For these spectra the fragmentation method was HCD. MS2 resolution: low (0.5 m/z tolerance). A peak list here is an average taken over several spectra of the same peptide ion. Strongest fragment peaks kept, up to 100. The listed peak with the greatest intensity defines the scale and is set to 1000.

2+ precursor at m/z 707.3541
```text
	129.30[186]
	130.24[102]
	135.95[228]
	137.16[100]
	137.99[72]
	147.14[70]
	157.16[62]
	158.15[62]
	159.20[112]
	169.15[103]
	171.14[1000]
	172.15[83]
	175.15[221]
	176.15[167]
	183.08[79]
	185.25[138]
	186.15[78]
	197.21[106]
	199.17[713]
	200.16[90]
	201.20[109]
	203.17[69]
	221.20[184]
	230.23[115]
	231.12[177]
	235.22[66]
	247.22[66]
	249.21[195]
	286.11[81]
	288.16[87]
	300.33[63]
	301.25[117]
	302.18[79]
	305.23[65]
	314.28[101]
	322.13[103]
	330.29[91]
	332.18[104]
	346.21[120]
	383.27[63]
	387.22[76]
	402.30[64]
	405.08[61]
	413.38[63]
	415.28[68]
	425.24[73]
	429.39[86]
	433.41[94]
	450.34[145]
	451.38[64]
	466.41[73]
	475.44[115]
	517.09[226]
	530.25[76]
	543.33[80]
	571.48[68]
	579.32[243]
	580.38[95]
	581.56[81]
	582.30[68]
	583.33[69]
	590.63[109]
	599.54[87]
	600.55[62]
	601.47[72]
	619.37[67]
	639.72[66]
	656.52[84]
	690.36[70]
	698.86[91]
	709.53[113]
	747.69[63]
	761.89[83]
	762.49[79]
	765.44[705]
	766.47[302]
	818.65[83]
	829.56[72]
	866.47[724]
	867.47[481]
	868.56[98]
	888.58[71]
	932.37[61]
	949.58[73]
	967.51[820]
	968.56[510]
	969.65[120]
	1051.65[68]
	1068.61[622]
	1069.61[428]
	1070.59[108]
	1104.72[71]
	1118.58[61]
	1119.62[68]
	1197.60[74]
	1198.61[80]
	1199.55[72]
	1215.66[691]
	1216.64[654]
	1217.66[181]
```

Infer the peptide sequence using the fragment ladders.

The precursor ion (m/z 707.3541, charge 2+) has a neutral mass of 1412.694 Da.

Stepping through the y ions from the C-terminus, beginning from water plus a proton (19.018):
y1 175.15: +156.13 = R
y2 322.13: +146.98 = F
y3 450.34: +128.21 = K/Q
y4 579.32: +128.98 = E
y ion 765.44: +186.12 = a mass that would fit W, or A + D, or E + G, or S + V
y ion 866.47: +101.03 = T
y ion 967.51: +101.04 = T
y ion 1068.61: +101.10 = T
y ion 1215.66: +147.05 = F
Last y ion to whole peptide (MH+): 198.04 = a mass that would fit P + T, or V + V

b fragments, read from the N-terminus, starting with one proton (1.007):
b2 199.17: +198.16 = a mass that would fit P + T, or V + V
b3 346.21: +147.04 = F

Sequence with mass gaps: {198.16}FTTT{186.12}E(K/Q)FR.

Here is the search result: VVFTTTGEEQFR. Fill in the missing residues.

VV weighs 198.137, for the gap of 198.16.
GE weighs 186.064, for the gap of 186.12.
The whole peptide comes to 1412.694 Da, against 1412.694 measured.

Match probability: 99%
Peak identities:
  171.14 a2
  967.51 y8
  866.47 y7
  199.17 b2
  765.44 y6
  1215.66 y10
  1216.64 y10+i
  1068.61 y9
  968.56 y8+i
  867.47 y7+i
  1069.61 y9+i
  766.47 y6+i
  579.32 y4
  175.15 y1
  450.34 y3
  346.21 b3
  322.13 y2
  580.38 y4+i
  429.39 b4-18
  1198.61 y10-17
  1197.60 y10-18
  949.58 y8-18
  1199.55 y10-17+i
  690.36 y5-18
  305.23 y2-17
  383.27 y6^2
  157.16 y1-18